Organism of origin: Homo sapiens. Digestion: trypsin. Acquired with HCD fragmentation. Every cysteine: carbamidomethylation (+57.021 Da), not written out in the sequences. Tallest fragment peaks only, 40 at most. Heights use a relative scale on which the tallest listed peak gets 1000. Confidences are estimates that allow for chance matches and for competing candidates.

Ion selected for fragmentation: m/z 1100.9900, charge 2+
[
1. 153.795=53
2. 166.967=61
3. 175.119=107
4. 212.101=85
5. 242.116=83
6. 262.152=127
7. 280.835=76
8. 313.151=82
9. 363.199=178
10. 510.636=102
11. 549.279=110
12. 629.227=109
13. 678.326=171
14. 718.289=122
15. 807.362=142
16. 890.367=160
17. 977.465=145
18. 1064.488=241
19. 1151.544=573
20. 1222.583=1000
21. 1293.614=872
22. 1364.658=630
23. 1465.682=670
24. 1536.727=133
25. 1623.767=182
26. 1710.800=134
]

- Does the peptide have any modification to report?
  No, none.

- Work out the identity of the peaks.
  175.119 = y1 | 262.152 = y2 | 363.199 = y3 | 549.279 = y4 | 678.326 = y5 | 807.362 = y6 | 977.465 = y8 | 1064.488 = y9 | 1151.544 = y10 | 1222.583 = y11 | 1293.614 = y12 | 1364.658 = y13 | 1465.682 = y14 | 1536.727 = y15 | 1623.767 = y16 | 1710.800 = y17 | 212.101 = b3-H2O | 313.151 = b4-H2O | 718.289 = b8-H2O | 890.367 = b10-H2O

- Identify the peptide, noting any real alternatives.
  ASATCSSATAAASSGLEEWTSR (0.99)

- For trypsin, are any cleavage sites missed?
  Zero missed sites.